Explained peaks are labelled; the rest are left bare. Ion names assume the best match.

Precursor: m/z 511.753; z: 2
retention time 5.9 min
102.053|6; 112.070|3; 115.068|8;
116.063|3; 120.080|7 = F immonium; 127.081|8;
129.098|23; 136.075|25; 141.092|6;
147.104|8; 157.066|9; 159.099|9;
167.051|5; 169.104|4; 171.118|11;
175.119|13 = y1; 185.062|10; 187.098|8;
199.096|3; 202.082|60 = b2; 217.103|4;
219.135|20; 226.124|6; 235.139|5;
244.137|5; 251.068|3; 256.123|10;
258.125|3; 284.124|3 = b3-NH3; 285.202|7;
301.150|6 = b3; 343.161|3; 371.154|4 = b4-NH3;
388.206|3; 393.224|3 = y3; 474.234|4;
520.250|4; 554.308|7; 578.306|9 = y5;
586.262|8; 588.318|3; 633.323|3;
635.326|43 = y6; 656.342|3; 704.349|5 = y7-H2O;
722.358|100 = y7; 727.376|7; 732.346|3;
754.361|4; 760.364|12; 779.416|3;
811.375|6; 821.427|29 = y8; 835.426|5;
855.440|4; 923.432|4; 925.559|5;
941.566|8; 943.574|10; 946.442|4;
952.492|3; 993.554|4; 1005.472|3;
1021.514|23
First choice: SNVSGGQAFR - 99%
Calculated mass: 1021.4941 Da
Explained intensity: 44%
Measured neutral mass: 1021.491 Da

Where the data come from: Proteins were proteolysed with trypsin.